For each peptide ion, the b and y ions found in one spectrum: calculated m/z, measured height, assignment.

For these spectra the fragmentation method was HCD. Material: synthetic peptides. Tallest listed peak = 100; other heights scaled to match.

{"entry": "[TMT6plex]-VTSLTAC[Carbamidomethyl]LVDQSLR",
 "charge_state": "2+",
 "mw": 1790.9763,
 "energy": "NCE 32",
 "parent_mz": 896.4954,
 "peaks": [[175.119, 26.0, "y1"], [288.203, 5.0, "y2"], [329.239, 57.0, "b1"], [375.235, 5.0, "y3"], [430.286, 21.0, "b2"], [503.294, 100.0, "y4"], [517.318, 21.0, "b3"], [618.321, 9.0, "y5"], [630.402, 24.0, "b4"], [717.389, 6.0, "y6"], [731.450, 20.0, "b5"], [802.487, 18.0, "b6"], [830.473, 7.0, "y7"], [962.518, 19.0, "b7"], [990.504, 11.0, "y8"], [1061.541, 16.0, "y9"], [1075.602, 13.0, "b8"], [1162.589, 25.0, "y10"], [1174.670, 14.0, "b9"], [1275.673, 9.0, "y11"], [1289.697, 37.0, "b10"], [1362.705, 17.0, "y12"], [1417.756, 4.0, "b11"], [1463.752, 43.0, "y13"], [1504.788, 3.0, "b12"], [1617.872, 4.0, "b13"]]}

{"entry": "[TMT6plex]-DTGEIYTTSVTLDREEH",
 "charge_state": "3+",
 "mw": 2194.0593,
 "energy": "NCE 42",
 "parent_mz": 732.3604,
 "peaks": [[156.077, 18.0, "y1"], [285.119, 2.0, "y2"], [345.197, 10.0, "b1"], [414.162, 2.0, "y3"], [446.245, 6.0, "b2"], [503.266, 15.0, "b3"], [570.263, 8.0, "y4"], [632.309, 100.0, "b4"], [685.290, 3.0, "y5"], [745.393, 39.0, "b5"], [798.374, 3.0, "y6"], [899.422, 8.0, "y7"], [908.456, 7.0, "b6"], [998.490, 2.0, "y8"], [1085.522, 3.0, "y9"], [1186.570, 2.0, "y10"]]}

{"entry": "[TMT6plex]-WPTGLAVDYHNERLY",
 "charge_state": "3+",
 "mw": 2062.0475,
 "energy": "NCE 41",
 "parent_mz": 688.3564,
 "peaks": [[182.081, 7.0, "y1"], [295.165, 3.0, "y2"], [416.250, 90.0, "b1"], [451.266, 20.0, "y3"], [497.741, 3.0, "y7(2+)"], [513.302, 3.0, "b2"], [555.254, 4.0, "y8(2+)"], [580.309, 14.0, "y4"], [614.350, 13.0, "b3"], [671.371, 100.0, "b4"], [694.352, 51.0, "y5"], [784.456, 47.0, "b5"], [831.411, 30.0, "y6"], [855.493, 26.0, "b6"], [954.561, 4.0, "b7"], [994.474, 25.0, "y7"], [1069.588, 10.0, "b8"], [1109.501, 16.0, "y8"], [1208.569, 5.0, "y9"], [1279.607, 3.0, "y10"]]}

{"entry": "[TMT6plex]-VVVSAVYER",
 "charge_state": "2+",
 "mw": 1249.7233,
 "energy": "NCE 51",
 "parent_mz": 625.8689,
 "peaks": [[175.119, 100.0, "y1"], [304.162, 8.0, "y2"], [329.239, 96.0, "b1"], [428.307, 78.0, "b2"], [467.225, 5.0, "y3"], [527.375, 50.0, "b3"], [566.293, 3.0, "y4"], [614.407, 58.0, "b4"], [637.330, 2.0, "y5"], [685.445, 15.0, "b5"], [724.362, 3.0, "y6"], [784.513, 2.0, "b6"], [823.431, 2.0, "y7"], [922.499, 2.0, "y8"]]}

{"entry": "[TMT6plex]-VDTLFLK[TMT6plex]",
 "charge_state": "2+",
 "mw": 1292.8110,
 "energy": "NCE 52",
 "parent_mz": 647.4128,
 "peaks": [[329.239, 14.0, "b1"], [376.276, 27.0, "y1"], [444.266, 100.0, "b2"], [489.360, 14.0, "y2"], [545.313, 45.0, "b3"], [636.428, 8.0, "y3"], [658.397, 20.0, "b4"], [749.512, 2.0, "y4"], [805.466, 5.0, "b5"], [850.560, 1.0, "y5"]]}

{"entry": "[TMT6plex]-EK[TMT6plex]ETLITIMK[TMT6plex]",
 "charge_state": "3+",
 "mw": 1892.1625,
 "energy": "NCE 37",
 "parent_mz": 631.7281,
 "peaks": [[358.739, 4.0, "b2(2+)"], [359.213, 5.0, "b1"], [376.276, 50.0, "y1"], [423.260, 29.0, "b3(2+)"], [473.784, 71.0, "b4(2+)"], [507.316, 62.0, "y2"], [530.326, 100.0, "b5(2+)"], [586.868, 62.0, "b6(2+)"], [620.400, 30.0, "y3"], [637.392, 58.0, "b7(2+)"], [693.934, 13.0, "b8(2+)"], [721.448, 70.0, "y4"], [759.454, 6.0, "b9(2+)"], [767.986, 8.0, "y9(2+)"], [834.532, 25.0, "y5"], [845.513, 5.0, "b3"], [946.561, 6.0, "b4"], [947.616, 7.0, "y6"], [1048.664, 7.0, "y7"], [1059.645, 12.0, "b5"], [1172.729, 6.0, "b6"], [1273.777, 5.0, "b7"], [1517.901, 2.0, "b9"]]}

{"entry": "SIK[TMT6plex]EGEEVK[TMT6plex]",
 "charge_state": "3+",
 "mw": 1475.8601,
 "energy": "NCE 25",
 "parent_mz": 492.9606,
 "peaks": [[201.123, 19.0, "b2"], [238.176, 4.0, "y2(2+)"], [279.694, 9.0, "b3(2+)"], [302.697, 3.0, "y3(2+)"], [344.216, 6.0, "b4(2+)"], [367.218, 2.0, "y4(2+)"], [372.726, 7.0, "b5(2+)"], [376.276, 100.0, "y1"], [395.729, 2.0, "y5(2+)"], [437.248, 17.0, "b6(2+)"], [460.250, 3.0, "y6(2+)"], [475.344, 71.0, "y2"], [501.769, 29.0, "b7(2+)"], [551.303, 7.0, "b8(2+)"], [558.381, 30.0, "b3"], [604.387, 76.0, "y3"], [638.879, 79.0, "y7(2+)"], [687.424, 20.0, "b4"], [733.429, 20.0, "y4"], [744.445, 12.0, "b5"], [790.451, 23.0, "y5"], [873.488, 12.0, "b6"], [919.493, 5.0, "y6"], [1002.531, 5.0, "b7"]]}

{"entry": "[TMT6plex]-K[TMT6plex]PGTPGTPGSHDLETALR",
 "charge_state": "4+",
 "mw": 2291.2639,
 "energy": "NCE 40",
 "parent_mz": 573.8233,
 "peaks": [[175.119, 40.0, "y1"], [288.203, 7.0, "y2"], [294.218, 23.0, "b1(2+)"], [342.744, 1.0, "b2(2+)"], [359.240, 10.0, "y3"], [371.255, 9.0, "b3(2+)"], [421.779, 53.0, "b4(2+)"], [460.288, 41.0, "y4"], [477.754, 18.0, "y8(2+)"], [492.617, 4.0, "b11(3+)"], [498.816, 63.0, "b6(2+)"], [521.270, 4.0, "y9(2+)"], [530.960, 36.0, "b12(3+)"], [549.340, 90.0, "b7(2+)"], [568.654, 4.0, "b13(3+)"], [587.428, 40.0, "b1"], [589.330, 40.0, "y5"], [597.866, 3.0, "b8(2+)"], [598.307, 17.0, "y11(2+)"], [611.668, 3.0, "b14(3+)"], [626.377, 42.0, "b9(2+)"], [669.893, 32.0, "b10(2+)"], [702.414, 81.0, "y6"], [725.868, 4.0, "y14(2+)"], [741.502, 3.0, "b3"], [795.936, 1.0, "b12(2+)"], [817.441, 100.0, "y7"], [842.550, 15.0, "b4"], [954.500, 13.0, "y8"], [996.624, 4.0, "b6"], [1041.532, 7.0, "y9"], [1097.672, 11.0, "b7"], [1098.554, 13.0, "y10"], [1195.607, 20.0, "y11"], [1353.676, 3.0, "y13"], [1450.729, 3.0, "y14"]]}

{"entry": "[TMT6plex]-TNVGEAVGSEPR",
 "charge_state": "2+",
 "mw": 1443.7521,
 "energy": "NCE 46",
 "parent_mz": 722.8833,
 "peaks": [[175.119, 47.0, "y1"], [272.172, 100.0, "y2"], [331.218, 17.0, "b1"], [445.261, 30.0, "b2"], [488.246, 2.0, "y4"], [544.329, 14.0, "b3"], [601.351, 15.0, "b4"], [644.336, 3.0, "y6"], [715.373, 9.0, "y7"], [730.393, 37.0, "b5"], [801.430, 21.0, "b6"], [844.416, 1.0, "y8"], [900.499, 4.0, "b7"], [901.437, 5.0, "y9"], [957.520, 3.0, "b8"], [1000.506, 2.0, "y10"], [1044.552, 1.0, "b9"], [1114.549, 2.0, "y11"]]}

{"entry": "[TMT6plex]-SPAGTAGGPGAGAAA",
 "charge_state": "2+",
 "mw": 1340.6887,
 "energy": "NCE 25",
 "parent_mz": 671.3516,
 "peaks": [[161.092, 14.3, "y2"], [289.151, 16.3, "y4"], [317.202, 8.2, "b1"], [485.292, 8.2, "b3"], [514.262, 32.7, "y7"], [571.283, 8.2, "y8"], [628.305, 10.2, "y9"], [643.361, 12.2, "b5"], [714.398, 30.6, "b6"], [771.420, 34.7, "b7"], [828.441, 100.0, "b8"], [982.516, 12.2, "b10"], [1053.553, 30.6, "b11"], [1110.574, 12.2, "b12"], [1181.611, 8.2, "b13"]]}